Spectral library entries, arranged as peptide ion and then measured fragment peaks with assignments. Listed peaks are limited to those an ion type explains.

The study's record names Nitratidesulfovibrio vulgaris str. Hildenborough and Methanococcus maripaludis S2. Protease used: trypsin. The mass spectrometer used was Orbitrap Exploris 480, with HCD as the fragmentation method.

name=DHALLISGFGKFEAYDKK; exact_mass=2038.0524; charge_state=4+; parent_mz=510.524
|| m/z || Relative intensity || assignment ||
|| 110.07 || 58 || immonium H ||
|| 120.08 || 404 || immonium F ||
|| 129.10 || 652 || y1-H2O+ ||
|| 130.09 || 93 || y1-NH3+ ||
|| 136.08 || 121 || immonium Y ||
|| 147.11 || 209 || y1+ ||
|| 186.12 || 164 || int GK ||
|| 201.13 || 65 || int IS ||
|| 253.09 || 132 || b2+ ||
|| 275.21 || 311 || y2+ ||
|| 324.13 || 322 || b3+ ||
|| 390.24 || 70 || y3+ ||
|| 409.22 || 69 || a4+ ||
|| 437.22 || 818 || b4+ ||
|| 522.31 || 127 || a5+ ||
|| 543.29 || 200 || y9++ ||
|| 550.30 || 1000 || b5+ ||
|| 553.30 || 85 || y4+ ||
|| 616.82 || 175 || y10++ ||
|| 624.33 || 143 || y5+ ||
|| 645.33 || 350 || y11++ ||
|| 663.39 || 143 || b6+ ||
|| 679.85 || 67 || y12-H2O++ ||
|| 680.34 || 80 || y12-NH3++ ||
|| 688.85 || 665 || y12++ ||
|| 753.37 || 130 || y6+ ||
|| 900.45 || 259 || y7+ ||
|| 1085.57 || 78 || y9+ ||
Probability: 0.99

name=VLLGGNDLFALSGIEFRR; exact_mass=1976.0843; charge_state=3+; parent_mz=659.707
|| m/z || Relative intensity || assignment ||
|| 120.08 || 21 || immonium F ||
|| 143.12 || 13 || int LG-CO ||
|| 171.11 || 23 || int LG ||
|| 175.12 || 38 || y1+ ||
|| 185.17 || 433 || a2+ ||
|| 199.18 || 53 || int LL-CO ||
|| 213.16 || 278 || b2+ ||
|| 227.18 || 14 || int LL ||
|| 326.25 || 14 || b3+ ||
|| 344.12 || 13 || int GGND ||
|| 478.29 || 29 || y3+ ||
|| 524.80 || 29 || y9++ ||
|| 598.33 || 65 || y10++ ||
|| 654.88 || 161 || y11++ ||
|| 712.39 || 37 || y12++ ||
|| 769.41 || 43 || y13++ ||
|| 797.92 || 137 || y14++ ||
|| 817.43 || 14 || y15-H2O++ ||
|| 817.92 || 34 || y15-NH3++ ||
|| 826.44 || 827 || y15++ ||
|| 847.45 || 30 || y7-NH3+ ||
|| 864.48 || 18 || y7+ ||
|| 873.97 || 20 || y16-H2O++ ||
|| 874.47 || 43 || y16-NH3++ ||
|| 882.98 || 1000 || y16++ ||
|| 939.52 || 94 || y17++ ||
|| 960.53 || 20 || y8-NH3+ ||
|| 1031.57 || 30 || y9-NH3+ ||
|| 1048.60 || 11 || y9+ ||
|| 1178.64 || 22 || y10-NH3+ ||
|| 1195.66 || 12 || y10+ ||
Probability: 0.99

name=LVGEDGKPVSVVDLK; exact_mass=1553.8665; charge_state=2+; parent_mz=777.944
|| m/z || Relative intensity || assignment ||
|| 129.10 || 318 || y1-H2O+ ||
|| 130.09 || 77 || y1-NH3+ ||
|| 147.11 || 234 || y1+ ||
|| 185.17 || 458 || a2+ ||
|| 186.12 || 74 || int GK ||
|| 187.07 || 38 || int GE ||
|| 213.16 || 268 || b2+ ||
|| 260.20 || 429 || y2+ ||
|| 270.18 || 68 || b3+ ||
|| 301.15 || 75 || int DGK ||
|| 302.10 || 46 || int GED ||
|| 371.23 || 41 || y7-H2O++ ||
|| 375.22 || 173 || y3+ ||
|| 383.23 || 42 || int PVSV ||
|| 399.23 || 62 || b4+ ||
|| 401.17 || 39 || int VGED ||
|| 474.29 || 122 || y4+ ||
|| 514.25 || 122 || b5+ ||
|| 578.83 || 58 || y11++ ||
|| 597.32 || 106 || int PVSVVD ||
|| 643.36 || 39 || y12++ ||
|| 648.35 || 85 || b13++ ||
|| 660.40 || 111 || y6+ ||
|| 671.87 || 595 || y13++ ||
|| 699.37 || 234 || b7+ ||
|| 721.40 || 243 || y14++ ||
|| 768.94 || 105 || precursor-H2O++ ||
|| 856.52 || 1000 || y8+ ||
|| 895.50 || 90 || b9+ ||
|| 984.61 || 53 || y9+ ||
|| 1041.64 || 199 || y10+ ||
|| 1081.59 || 81 || b11+ ||
|| 1156.66 || 142 || y11+ ||
|| 1180.65 || 66 || b12+ ||
|| 1285.71 || 40 || y12+ ||
|| 1295.69 || 327 || b13+ ||
|| 1342.73 || 338 || y13+ ||
|| 1408.79 || 68 || b14+ ||
Probability: 0.99